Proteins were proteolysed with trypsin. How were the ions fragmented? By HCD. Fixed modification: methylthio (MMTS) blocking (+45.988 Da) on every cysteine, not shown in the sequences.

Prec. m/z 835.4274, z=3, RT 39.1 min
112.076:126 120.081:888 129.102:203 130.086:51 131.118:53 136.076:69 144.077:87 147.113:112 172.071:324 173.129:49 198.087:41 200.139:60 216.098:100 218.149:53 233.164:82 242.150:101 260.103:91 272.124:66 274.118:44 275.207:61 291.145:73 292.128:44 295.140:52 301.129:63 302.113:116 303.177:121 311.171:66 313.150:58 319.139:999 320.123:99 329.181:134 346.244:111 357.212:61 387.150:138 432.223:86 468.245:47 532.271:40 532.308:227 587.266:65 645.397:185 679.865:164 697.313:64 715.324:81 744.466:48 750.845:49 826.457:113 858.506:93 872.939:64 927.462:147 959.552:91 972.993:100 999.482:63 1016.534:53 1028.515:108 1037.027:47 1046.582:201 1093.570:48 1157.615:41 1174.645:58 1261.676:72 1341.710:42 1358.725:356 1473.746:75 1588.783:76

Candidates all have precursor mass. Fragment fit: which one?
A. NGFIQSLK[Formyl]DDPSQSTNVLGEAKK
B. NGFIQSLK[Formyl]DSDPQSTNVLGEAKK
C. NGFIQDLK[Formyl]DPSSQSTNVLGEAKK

NGFIQSLK[Formyl]DDPSQSTNVLGEAKK, choice A.

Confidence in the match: fairly confident
Peak labels:
120.081 immonium F
129.102 y1-H2O
130.086 y1-NH3
144.077 a2
147.113 y1
172.071 b2
198.087 int QS-H2O
200.139 int AK
216.098 int QS
242.150 int IQ
272.124 int K[Formyl]D
275.207 y2
291.145 a3
295.140 int PSQ-H2O
301.129 b3-H2O
302.113 b3-NH3
311.171 int IQS-H2O
313.150 int PSQ
319.139 b3
329.181 int IQS
346.244 y3
357.212 int SLK[Formyl]
387.150 int K[Formyl]DD
432.223 b4
532.308 y5
645.397 y6
679.865 y13++
744.466 y7
858.506 y8
872.939 y16++
959.552 y9
972.993 y18++
1028.515 y19-NH3++
1037.027 y19++
1046.582 y10
1093.570 y20++
1157.615 y11-NH3
1174.645 y11
1261.676 y12
1341.710 y13-NH3
1358.725 y13
1473.746 y14
1588.783 y15